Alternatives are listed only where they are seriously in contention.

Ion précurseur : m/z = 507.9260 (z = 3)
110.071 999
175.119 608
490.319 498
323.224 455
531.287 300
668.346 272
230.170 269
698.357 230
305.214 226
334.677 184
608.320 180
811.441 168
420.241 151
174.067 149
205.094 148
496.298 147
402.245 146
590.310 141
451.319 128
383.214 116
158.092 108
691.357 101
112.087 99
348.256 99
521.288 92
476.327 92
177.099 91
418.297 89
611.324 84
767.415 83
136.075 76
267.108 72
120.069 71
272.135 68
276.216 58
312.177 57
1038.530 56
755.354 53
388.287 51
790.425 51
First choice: [TMTpro]-DTSM[Oxidation]VHELNR (very strong, 99%)
Mods: a TMTpro tag on the N-terminus and oxidation on M4
Calculated mass: 1520.7578 Da
Bond coverage: 8 of 9
From protein: Protein transport protein Sec61 subunit alpha isoform 2 (SEC61A2, Q9H9S3)
Protein positions: 406-415
Taxon: Homo sapiens
Residues whose order the peaks leave open: L8-N9
Labelled peaks: y1 = 175.12, y3 = 402.25, y4 = 531.29, y5 = 668.35, y5 2+ = 334.68, y6 = 767.42, b1 = 420.24, b2 = 521.29, b3 = 608.32, b4 = 755.35, y1-NH3 = 158.09, y2-NH3 = 272.14, y9-CH4SO = 1038.53, b3-H2O = 590.31, b4-CH4SO = 691.36, b5-CH4SO = 790.43, HE internal = 267.11, immonium H = 110.07, immonium R-NH3 = 112.09, cleaved tag = 305.21

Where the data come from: Organism of origin: Homo sapiens. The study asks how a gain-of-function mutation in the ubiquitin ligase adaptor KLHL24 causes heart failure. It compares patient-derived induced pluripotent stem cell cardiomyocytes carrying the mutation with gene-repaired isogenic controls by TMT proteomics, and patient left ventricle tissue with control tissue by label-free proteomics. Proteins were subjected to digestion with trypsin. Peptides were fragmented with HCD and the spectra were recorded on Orbitrap Exploris 480.